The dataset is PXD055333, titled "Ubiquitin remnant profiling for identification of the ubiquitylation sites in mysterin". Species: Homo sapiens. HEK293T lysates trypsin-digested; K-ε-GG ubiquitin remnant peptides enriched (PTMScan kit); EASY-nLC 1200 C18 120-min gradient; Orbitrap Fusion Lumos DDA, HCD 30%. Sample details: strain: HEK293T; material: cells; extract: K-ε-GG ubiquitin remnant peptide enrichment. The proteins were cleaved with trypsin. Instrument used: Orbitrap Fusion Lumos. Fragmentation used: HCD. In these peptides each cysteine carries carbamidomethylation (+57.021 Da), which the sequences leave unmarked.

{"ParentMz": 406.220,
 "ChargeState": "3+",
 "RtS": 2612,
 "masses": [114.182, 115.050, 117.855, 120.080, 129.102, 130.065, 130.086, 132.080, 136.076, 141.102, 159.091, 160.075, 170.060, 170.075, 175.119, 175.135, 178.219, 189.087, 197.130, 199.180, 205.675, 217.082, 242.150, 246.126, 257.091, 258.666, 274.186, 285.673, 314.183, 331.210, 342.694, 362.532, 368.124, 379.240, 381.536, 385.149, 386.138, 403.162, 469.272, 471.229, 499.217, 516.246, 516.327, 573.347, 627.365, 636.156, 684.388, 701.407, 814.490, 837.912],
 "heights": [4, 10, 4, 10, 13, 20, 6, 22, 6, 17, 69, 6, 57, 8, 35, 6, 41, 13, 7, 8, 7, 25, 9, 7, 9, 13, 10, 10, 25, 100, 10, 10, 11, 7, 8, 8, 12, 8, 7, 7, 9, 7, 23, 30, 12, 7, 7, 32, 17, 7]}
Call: WSEIQK[+114.0429]GVR 99%
Theoretical neutral mass: 1215.6360 Da | Explained intensity: 50% | Bonds covered: 6 of 8
Ion assignments: y3 331.210 | immonium W 159.091 | y1 175.119 | y5 701.407 | y4 573.347 | int(SE) 217.082 | y3-NH3 314.183 | y6 814.490 | int(SE-CO) 189.087 | y2 274.186 | y5-NH3^2 342.694 | int(IQ) 242.150 | b3 403.162 | b3-H2O 385.149 | b4 516.246 | a2 246.126